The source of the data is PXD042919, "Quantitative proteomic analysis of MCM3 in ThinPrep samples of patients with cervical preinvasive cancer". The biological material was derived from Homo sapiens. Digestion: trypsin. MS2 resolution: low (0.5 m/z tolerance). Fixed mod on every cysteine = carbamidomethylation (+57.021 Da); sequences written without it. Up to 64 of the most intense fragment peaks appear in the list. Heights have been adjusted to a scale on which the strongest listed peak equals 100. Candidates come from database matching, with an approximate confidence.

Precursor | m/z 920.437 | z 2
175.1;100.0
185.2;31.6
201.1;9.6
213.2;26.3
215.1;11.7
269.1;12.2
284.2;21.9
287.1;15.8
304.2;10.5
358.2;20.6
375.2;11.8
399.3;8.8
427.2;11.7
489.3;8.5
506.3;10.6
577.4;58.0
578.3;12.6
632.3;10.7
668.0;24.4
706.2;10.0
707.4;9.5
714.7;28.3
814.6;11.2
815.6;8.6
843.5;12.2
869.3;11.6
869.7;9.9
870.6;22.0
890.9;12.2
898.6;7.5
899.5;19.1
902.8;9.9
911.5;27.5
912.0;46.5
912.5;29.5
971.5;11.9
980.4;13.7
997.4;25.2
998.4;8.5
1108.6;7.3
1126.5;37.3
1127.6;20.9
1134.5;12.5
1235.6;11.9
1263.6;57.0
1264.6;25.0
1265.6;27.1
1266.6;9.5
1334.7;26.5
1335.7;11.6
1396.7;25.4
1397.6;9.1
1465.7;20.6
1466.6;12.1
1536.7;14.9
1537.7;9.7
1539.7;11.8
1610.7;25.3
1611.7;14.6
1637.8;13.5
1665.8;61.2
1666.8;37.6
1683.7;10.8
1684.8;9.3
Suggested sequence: VLAE[+14.0157]MREQYEAMAER
Estimated confidence: strong, 90%
Mods: methylation on E4
Monoisotopic mass: 1838.8655 Da
Explained intensity: 77%
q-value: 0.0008
Peak assignments:
175.1 y1
304.2 y2
375.2 y3
506.3 y4
577.4 y5
706.2 y6
869.3 y7
997.4 y8
1126.5 y9
814.6 y13^2
213.2 b2
284.2 b3
427.2 b4
843.5 b7
971.5 b8
1134.5 b9
1263.6 b10
632.3 b10^2
1334.7 b11
668.0 b11^2
1465.7 b12
1536.7 b13
1665.8 b14
287.1 y2-17
358.2 y3-17
489.3 y4-17
980.4 y8-17
1108.6 y9-18
1265.6 y10-17
1396.7 y11-17
1539.7 y12-17
1610.7 y13-17
185.2 a2
399.3 a4
1637.8 a14
911.5 p-18^2
578.3 y5 13C
998.4 y8 13C
1127.6 y9 13C
1266.6 y10-17 13C
1335.7 b11 13C
1397.6 y11-17 13C
1466.6 b12 13C
1537.7 b13 13C
1611.7 y13-17 13C
1666.8 b14 13C